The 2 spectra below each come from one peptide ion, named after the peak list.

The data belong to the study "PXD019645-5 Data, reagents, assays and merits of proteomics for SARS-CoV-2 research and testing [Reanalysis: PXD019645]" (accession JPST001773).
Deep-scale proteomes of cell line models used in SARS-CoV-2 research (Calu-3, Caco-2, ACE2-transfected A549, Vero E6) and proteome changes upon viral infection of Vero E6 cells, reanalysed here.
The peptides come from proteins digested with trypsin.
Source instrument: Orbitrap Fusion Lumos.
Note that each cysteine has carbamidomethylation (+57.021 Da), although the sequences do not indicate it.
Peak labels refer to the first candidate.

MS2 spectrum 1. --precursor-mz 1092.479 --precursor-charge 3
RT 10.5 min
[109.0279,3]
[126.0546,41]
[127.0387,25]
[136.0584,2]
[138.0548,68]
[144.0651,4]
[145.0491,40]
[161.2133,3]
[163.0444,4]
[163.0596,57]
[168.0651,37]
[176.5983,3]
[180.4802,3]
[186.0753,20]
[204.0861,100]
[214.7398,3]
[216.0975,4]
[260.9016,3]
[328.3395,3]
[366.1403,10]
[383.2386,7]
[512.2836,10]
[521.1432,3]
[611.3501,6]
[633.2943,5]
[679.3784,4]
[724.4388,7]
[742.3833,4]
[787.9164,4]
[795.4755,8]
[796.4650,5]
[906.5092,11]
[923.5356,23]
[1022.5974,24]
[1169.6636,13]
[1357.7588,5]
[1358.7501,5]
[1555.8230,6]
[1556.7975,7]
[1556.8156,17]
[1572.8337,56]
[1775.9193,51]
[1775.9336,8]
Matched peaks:
383.2386,y3 +HVK
512.2836,y4 +E
611.3501,y5 +V
724.4388,y6 +L
795.4755,y7 +A
923.5356,y8 +Q
1022.5974,y9 +V
1169.6636,y10 +F
1357.7588,y12 +ST
679.3784,y12++
216.0975,b2 +TN
906.5092,y8-NH3
633.2943,b6-NH3
138.0548,ox HexNAc fragment
144.0651,ox HexNAc fragment
168.0651,ox HexNAc-2H2O
186.0753,ox HexNAc-H2O
204.0861,ox HexNAc
366.1403,ox HexHexNAc
1572.8337,Y0
1775.9193,Y1
Ranking:
* TN[Glycan:HexNAc2Hex8]STFVQALVEHVK, 90%

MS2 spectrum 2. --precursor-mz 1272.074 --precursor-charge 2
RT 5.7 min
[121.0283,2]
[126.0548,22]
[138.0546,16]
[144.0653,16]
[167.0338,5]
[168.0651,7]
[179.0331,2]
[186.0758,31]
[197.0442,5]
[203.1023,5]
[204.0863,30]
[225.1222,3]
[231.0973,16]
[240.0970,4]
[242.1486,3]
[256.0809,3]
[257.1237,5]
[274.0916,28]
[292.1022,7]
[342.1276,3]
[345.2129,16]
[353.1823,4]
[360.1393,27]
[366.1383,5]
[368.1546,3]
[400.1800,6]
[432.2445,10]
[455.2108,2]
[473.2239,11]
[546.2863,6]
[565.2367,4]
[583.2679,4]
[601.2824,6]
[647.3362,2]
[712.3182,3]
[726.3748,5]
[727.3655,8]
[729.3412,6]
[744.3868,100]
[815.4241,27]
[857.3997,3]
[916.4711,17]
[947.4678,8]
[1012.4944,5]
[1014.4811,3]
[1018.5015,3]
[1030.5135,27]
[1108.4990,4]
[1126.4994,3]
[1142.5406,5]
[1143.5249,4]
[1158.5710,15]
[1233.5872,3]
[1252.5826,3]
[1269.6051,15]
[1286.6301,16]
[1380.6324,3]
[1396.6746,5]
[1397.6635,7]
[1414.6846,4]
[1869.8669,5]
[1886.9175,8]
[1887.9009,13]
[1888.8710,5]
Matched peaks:
345.2129,y3 +PTK
432.2445,y4 +S
546.2863,y5 +N
647.3362,y6 +T
744.3868,y7 +P
815.4241,y8 +A
916.4711,y9 +T
1030.5135,y10 +N
1158.5710,y11 +Q
1286.6301,y12 +Q
1414.6846,y13 +Q
231.0973,b2 +TE
360.1393,b3 +E
473.2239,b4 +L
601.2824,b5 +Q
729.3412,b6 +Q
857.3997,b7 +Q
1143.5249,b10 +NTA
726.3748,y7-H2O
727.3655,y7-NH3
1012.4944,y10-H2O
1269.6051,y12-NH3
1396.6746,y13-H2O
1397.6635,y13-NH3
342.1276,b3-H2O
455.2108,b4-H2O
583.2679,b5-H2O
712.3182,b6-NH3
1126.4994,b10-NH3
203.1023,a2
138.0546,ox HexNAc fragment
144.0653,ox HexNAc fragment
168.0651,ox HexNAc-2H2O
186.0758,ox HexNAc-H2O
204.0863,ox HexNAc
274.0916,ox NeuAc-H2O
292.1022,ox NeuAc
366.1383,ox HexHexNAc
1886.9175,Y0
242.1486,int. LQ
257.1237,int. QQ
400.1800,int. PTNS
Ranking:
* TEELQQQNTAPTNSPTK with O-linked sugar of composition HexNAc1Hex1NeuAc1 (+656.228 Da); the site is not settled, 90%